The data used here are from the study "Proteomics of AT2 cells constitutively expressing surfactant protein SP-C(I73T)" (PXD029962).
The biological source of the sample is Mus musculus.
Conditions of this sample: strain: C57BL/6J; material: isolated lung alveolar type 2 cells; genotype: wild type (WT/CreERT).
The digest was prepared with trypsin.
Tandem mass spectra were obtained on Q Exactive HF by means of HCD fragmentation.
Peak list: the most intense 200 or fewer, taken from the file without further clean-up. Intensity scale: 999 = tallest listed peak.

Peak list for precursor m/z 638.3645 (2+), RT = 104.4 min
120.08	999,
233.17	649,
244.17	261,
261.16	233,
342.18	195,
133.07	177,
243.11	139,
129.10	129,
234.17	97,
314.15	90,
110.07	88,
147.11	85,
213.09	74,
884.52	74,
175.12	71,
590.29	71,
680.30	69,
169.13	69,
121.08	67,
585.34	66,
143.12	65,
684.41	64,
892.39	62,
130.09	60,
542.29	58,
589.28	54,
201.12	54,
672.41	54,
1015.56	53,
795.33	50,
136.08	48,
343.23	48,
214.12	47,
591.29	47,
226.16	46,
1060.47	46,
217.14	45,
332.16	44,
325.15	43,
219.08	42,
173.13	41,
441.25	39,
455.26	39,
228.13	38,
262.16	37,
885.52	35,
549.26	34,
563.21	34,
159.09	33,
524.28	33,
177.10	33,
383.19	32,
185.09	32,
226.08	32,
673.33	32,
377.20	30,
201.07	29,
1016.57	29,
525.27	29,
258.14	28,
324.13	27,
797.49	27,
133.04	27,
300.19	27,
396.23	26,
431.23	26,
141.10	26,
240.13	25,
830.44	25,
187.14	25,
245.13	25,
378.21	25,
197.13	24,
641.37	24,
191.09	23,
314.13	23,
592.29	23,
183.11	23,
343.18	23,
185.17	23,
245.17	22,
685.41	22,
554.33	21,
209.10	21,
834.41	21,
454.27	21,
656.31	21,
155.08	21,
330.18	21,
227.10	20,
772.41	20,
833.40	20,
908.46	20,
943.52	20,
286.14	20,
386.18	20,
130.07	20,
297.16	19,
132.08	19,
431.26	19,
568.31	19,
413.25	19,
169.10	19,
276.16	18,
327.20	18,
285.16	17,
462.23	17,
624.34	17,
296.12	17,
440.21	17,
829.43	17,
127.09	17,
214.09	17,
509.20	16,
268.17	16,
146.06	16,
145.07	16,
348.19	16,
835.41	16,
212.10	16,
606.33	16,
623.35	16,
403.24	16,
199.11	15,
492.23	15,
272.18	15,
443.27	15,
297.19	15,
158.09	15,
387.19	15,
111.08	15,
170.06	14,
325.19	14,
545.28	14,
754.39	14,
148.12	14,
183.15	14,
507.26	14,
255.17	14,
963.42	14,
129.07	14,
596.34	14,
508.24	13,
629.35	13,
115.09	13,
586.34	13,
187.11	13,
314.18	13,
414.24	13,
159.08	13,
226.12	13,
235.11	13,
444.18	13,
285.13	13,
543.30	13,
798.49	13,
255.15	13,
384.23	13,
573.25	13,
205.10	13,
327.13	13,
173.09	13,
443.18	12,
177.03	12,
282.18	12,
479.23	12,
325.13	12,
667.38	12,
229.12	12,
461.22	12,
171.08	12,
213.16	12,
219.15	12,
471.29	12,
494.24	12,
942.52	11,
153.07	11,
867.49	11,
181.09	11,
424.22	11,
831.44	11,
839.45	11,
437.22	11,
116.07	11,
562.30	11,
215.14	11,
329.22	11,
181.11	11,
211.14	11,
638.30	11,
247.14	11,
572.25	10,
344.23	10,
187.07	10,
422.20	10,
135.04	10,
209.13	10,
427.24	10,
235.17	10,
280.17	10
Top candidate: FLMSLVNQVPK, 99%
Modifications: none; Elemental formula: C59H98N14O15S; Calculated mass: 1274.7057 Da; Precursor error: +6.9 ppm; Matched intensity: 58%; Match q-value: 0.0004; Protein match: Eukaryotic translation initiation factor 3 subunit F (Eif3f, Q9DCH4); Order not fixed by the main ion series: F1-L2
Peak assignments:
ion	m/z
immonium F	120.08
a2	233.17
y2	244.17
b2	261.16
internal-VNQ	342.18
internal-NQ	243.11
y1-H2O	129.10
a2 isotope	234.17
internal-LMS-H2O	314.15
y1	147.11
y8	884.52
internal-VP-CO	169.13
immonium F isotope	121.08
y5	585.34
y6	684.41
y1-NH3	130.09
internal-SL	201.12
y9	1015.56
y3	343.23
internal-VN	214.12
y2-H2O	226.16
internal-LM-CO	217.14
internal-LMS	332.16
internal-MS	219.08
internal-SL-CO	173.13
internal-VNQV	441.25
internal-LVNQ	455.26
internal-QV	228.13
b2 isotope	262.16
y8 isotope	885.52
internal-MS-H2O	201.07
y9 isotope	1016.57
y7	797.49
internal-SLV	300.19
internal-MSLV	431.23
internal-LM	245.13
internal-VP	197.13
internal-MS-CO	191.09
internal-SL-H2O	183.11
internal-VNQ isotope	343.18
internal-LV-CO	185.17
y2 isotope	245.17
y6 isotope	685.41
y4-NH3	454.27
y5-NH3	568.31
internal-LVN	327.20
internal-QVP	325.19
y1 isotope	148.12
parent-H2O++	629.35
y5 isotope	586.34
internal-SLVN	414.24
y7 isotope	798.49
internal-SLV-H2O	282.18
b4	479.23
y6-NH3	667.38
b4-H2O	461.22
internal-LV	213.16
y4	471.29
y8-NH3	867.49
a2 2nd isotope	235.17